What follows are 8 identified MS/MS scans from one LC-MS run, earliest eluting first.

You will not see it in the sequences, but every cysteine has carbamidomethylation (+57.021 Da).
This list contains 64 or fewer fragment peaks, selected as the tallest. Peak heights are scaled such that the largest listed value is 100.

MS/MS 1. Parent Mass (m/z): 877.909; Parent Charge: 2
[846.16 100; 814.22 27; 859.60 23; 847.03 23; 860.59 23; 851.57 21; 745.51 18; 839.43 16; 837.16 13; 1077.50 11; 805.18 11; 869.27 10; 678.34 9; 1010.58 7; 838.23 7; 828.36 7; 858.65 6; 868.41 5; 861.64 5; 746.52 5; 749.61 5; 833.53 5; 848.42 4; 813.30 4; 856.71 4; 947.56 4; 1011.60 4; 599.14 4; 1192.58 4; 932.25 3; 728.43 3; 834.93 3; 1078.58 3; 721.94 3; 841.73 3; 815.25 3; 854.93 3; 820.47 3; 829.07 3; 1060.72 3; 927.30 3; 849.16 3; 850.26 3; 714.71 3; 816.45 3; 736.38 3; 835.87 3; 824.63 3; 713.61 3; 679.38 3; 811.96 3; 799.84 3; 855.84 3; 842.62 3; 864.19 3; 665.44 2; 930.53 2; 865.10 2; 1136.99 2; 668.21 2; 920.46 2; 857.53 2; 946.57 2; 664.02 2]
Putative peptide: KSM[Oxidation]SLDM[Oxidation]GQPSQANTK
ID confidence: probable, 90%
Mods: oxidation on M3 and oxidation on M7
Chemical formula: C69H119N21O28S2
Neutral mass: 1753.803 Da
Explained peaks: 678.34 -> b6; 679.38 -> b6 isotope; 728.43 -> y7-NH3; 745.51 -> y7; 746.52 -> y7 isotope; 805.18 -> b15^2+ or y15-H2O^2+; 814.22 -> y15^2+; 869.27 -> parent-H2O^2+; 930.53 -> y9; 1010.58 -> b9; 1011.60 -> b9 isotope; 1077.50 -> y10; 1078.58 -> y10 isotope; 1192.58 -> y11

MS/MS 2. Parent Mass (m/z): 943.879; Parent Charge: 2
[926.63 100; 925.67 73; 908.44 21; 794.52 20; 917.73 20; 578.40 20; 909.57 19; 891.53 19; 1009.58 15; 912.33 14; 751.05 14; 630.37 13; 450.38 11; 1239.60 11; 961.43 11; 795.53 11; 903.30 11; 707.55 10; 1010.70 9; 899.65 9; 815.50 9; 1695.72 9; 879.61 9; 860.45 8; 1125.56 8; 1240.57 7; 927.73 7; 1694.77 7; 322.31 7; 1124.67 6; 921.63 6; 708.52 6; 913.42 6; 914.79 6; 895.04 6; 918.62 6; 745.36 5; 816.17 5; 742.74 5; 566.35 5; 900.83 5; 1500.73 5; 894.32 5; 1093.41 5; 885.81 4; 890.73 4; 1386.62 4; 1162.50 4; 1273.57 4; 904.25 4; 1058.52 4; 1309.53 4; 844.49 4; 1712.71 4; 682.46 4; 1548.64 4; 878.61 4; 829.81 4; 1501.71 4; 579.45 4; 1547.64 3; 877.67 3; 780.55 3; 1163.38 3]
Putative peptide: EQENM[Oxidation]DDTNSEQQFR
ID confidence: confident, 99%
Mods: oxidation on M5
Chemical formula: C73H111N23O34S
Neutral mass: 1885.743 Da
Explained peaks: 322.31 -> y2; 450.38 -> y3; 578.40 -> y4; 579.45 -> y4 isotope; 630.37 -> b5-H2O; 707.55 -> y5; 708.52 -> y5 isotope; 745.36 -> b6-H2O; 751.05 -> y12^2+; 794.52 -> y6; 795.53 -> y6 isotope; 815.50 -> y13^2+; 860.45 -> b7-H2O; 879.61 -> y14^2+; 891.53 -> y7-NH3; 908.44 -> y7; 961.43 -> b8-H2O; 1009.58 -> y8; 1010.70 -> y8 isotope; 1093.41 -> b9; 1124.67 -> y9; 1162.50 -> b10-H2O; 1163.38 -> b10-H2O isotope; 1239.60 -> y10; 1240.57 -> y10 isotope; 1309.53 -> b11; 1386.62 -> y11; 1500.73 -> y12; 1501.71 -> y12 isotope; 1547.64 -> b13-H2O; 1548.64 -> b13-NH3; 1694.77 -> b14-H2O; 1695.72 -> b14-NH3; 1712.71 -> b14

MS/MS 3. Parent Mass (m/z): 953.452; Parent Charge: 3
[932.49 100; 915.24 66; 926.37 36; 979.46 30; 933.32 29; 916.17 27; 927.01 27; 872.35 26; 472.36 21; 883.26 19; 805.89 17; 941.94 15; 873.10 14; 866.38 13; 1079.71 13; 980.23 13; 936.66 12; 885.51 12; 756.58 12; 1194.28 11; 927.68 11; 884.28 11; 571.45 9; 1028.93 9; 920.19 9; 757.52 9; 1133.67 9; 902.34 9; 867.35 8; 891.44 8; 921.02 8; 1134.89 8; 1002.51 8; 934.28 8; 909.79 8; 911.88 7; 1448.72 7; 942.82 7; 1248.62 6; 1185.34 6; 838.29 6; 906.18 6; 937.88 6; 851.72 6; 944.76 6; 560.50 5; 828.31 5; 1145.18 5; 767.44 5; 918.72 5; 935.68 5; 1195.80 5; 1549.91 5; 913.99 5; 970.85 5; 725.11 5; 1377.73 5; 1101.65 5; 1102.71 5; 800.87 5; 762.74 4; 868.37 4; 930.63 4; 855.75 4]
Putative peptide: EDAEEQTVKPGPEEAM[Oxidation]SEEGKVPLSR
ID confidence: probable, 90%
Mods: oxidation on M16
Chemical formula: C118H192N32O48S
Neutral mass: 2857.334 Da
Explained peaks: 472.36 -> y4; 571.45 -> y5; 725.11 -> y13^2+; 756.58 -> y7; 805.89 -> b15^2+; 838.29 -> y15^2+; 866.38 -> y16^2+ or y24-H2O^3+; 872.35 -> y24^3+; 885.51 -> y8; 902.34 -> b8; 913.99 -> b17-H2O^2+; 915.24 -> y17^2+; 979.46 -> y18^2+; 1002.51 -> a9; 1028.93 -> y19^2+; 1101.65 -> y10; 1194.28 -> b22^2+; 1248.62 -> y11; 1448.72 -> y13

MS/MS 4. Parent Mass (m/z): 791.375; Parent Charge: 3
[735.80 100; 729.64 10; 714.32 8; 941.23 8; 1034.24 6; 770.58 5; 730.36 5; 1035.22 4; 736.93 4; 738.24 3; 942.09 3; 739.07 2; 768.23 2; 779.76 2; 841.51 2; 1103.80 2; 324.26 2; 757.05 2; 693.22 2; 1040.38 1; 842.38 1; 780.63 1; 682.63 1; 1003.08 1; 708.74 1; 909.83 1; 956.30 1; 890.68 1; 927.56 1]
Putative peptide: APHWTSASLTEAAAHPHSPEM[Oxidation]K
ID confidence: probable, 90%
Mods: oxidation on M21
Chemical formula: C103H154N30O33S
Neutral mass: 2371.103 Da
Explained peaks: 729.64 -> y20-H2O^3+; 735.80 -> y20^3+; 941.23 -> y18^2+; 1034.24 -> y19^2+

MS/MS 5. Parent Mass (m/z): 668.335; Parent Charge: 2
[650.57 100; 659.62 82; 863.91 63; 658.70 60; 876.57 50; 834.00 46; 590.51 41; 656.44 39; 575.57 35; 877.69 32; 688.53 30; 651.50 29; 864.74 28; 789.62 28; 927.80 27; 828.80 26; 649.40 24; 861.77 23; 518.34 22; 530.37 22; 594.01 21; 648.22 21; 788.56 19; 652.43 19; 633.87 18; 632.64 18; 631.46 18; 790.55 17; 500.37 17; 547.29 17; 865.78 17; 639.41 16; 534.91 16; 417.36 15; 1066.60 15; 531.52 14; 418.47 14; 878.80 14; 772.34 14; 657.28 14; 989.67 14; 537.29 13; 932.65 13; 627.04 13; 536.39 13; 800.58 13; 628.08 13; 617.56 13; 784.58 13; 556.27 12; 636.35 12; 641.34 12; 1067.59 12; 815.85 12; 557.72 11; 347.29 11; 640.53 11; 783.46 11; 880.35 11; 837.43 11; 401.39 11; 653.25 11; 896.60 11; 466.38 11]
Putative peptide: ADCLSTGTELLR
ID confidence: confident, 99%
Mods: only the fixed ones
Chemical formula: C54H94N16O21S
Neutral mass: 1334.655 Da
Explained peaks: 347.29 -> b3; 401.39 -> y3; 530.37 -> y4; 547.29 -> b5; 575.57 -> y10^2+; 631.46 -> y5; 648.22 -> b6; 659.62 -> parent-H2O^2+; 688.53 -> y6; 789.62 -> y7; 790.55 -> y7 isotope; 876.57 -> y8; 877.69 -> y8 isotope; 989.67 -> y9

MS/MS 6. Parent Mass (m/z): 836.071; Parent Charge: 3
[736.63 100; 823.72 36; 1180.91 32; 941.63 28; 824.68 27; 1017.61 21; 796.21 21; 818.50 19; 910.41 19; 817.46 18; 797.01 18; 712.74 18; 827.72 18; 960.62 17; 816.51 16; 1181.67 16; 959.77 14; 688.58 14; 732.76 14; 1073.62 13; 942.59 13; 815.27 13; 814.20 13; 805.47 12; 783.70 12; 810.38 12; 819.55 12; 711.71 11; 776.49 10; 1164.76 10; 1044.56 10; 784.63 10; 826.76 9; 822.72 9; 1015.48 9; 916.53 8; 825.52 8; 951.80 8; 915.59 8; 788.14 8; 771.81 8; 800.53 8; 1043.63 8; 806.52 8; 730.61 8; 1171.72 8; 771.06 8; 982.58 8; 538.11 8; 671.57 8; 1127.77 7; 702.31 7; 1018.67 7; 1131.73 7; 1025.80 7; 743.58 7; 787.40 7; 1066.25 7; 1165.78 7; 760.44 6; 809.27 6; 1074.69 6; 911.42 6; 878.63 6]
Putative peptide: ADCIEVQVQSSDTPVTQTTEAVK
ID confidence: probable, 90%
Mods: only the fixed ones
Chemical formula: C103H172N28O42S
Neutral mass: 2505.191 Da
Explained peaks: 732.76 -> y14^2+; 776.49 -> y7; 816.51 -> b7; 910.41 -> y17^2+; 915.59 -> b8; 959.77 -> y18^2+; 1043.63 -> b9; 1073.62 -> y10; 1074.69 -> y10 isotope; 1171.72 -> b22-H2O^2+; 1180.91 -> b22^2+

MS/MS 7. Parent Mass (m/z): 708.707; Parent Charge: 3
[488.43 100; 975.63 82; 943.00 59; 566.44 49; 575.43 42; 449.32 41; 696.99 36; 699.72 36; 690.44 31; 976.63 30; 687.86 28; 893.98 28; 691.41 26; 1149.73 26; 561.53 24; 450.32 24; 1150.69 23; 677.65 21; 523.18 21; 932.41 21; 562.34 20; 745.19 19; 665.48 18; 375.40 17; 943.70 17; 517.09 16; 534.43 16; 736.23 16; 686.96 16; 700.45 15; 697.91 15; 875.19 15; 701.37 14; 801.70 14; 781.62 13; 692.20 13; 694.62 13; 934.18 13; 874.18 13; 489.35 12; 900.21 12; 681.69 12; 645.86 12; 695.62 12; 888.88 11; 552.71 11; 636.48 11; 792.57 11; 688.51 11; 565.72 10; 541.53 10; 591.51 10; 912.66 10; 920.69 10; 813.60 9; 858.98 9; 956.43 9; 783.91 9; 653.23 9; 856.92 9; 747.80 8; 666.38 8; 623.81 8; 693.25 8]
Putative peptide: LIGQVHEVSSVPELLNM[Oxidation]SR
ID confidence: probable, 90%
Mods: oxidation on M17
Chemical formula: C91H154N26O30S
Neutral mass: 2123.099 Da
Explained peaks: 488.43 -> y8^2+; 523.18 -> y4; 566.44 -> b11-H2O^2+; 575.43 -> b11^2+; 636.48 -> y5; 688.51 -> b13^2+; 745.19 -> b14^2+; 801.70 -> b15^2+; 856.92 -> y15^2+; 932.41 -> b17^2+; 975.63 -> y8 or b18^2+; 1149.73 -> b11; 1150.69 -> b11 isotope

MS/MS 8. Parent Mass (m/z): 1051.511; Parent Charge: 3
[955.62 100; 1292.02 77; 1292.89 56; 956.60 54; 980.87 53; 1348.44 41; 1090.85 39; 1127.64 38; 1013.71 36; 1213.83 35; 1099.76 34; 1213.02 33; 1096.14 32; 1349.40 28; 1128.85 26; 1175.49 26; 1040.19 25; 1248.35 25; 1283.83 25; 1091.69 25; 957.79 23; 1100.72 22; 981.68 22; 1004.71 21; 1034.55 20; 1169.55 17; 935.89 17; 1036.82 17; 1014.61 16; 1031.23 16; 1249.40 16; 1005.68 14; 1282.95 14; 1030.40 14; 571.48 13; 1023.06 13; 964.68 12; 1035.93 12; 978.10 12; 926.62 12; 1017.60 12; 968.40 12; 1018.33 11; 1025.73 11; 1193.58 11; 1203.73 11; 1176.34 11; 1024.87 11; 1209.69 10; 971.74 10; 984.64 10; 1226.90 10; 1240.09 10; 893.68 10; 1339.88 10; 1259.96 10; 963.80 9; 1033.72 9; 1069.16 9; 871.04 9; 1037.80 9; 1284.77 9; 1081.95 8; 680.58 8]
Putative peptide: SPSWISASM[Oxidation]TEPLEHAEGVATPPVGEVTEK
ID confidence: probable, 90%
Mods: oxidation on M9
Chemical formula: C137H214N34O49S
Neutral mass: 3151.511 Da
Explained peaks: 571.48 -> b5; 871.04 -> b16^2+; 935.89 -> b17^2+; 955.62 -> y9; 956.60 -> y9 isotope; 980.87 -> y19^2+; 1004.71 -> b19-H2O^2+; 1013.71 -> b19^2+; 1090.85 -> b21-H2O^2+; 1099.76 -> b21^2+; 1127.64 -> y11; 1169.55 -> y22^2+; 1193.58 -> b11; 1209.69 -> y12-NH3; 1213.02 -> y23^2+; 1226.90 -> y12; 1248.35 -> y24^2+; 1283.83 -> y13; 1284.77 -> y13 isotope; 1292.02 -> y25^2+; 1348.44 -> y26^2+

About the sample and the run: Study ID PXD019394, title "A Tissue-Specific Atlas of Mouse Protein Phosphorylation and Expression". The sample under study is from Mus musculus. Experimental condition: run type: fraction series; material: brain; extract: whole proteome, in-gel tryptic digest; fraction: 2. The protease used was trypsin. MS2 spectra: CID, acquired on LTQ Orbitrap. The fragment scans are low resolution (about ±0.5 m/z).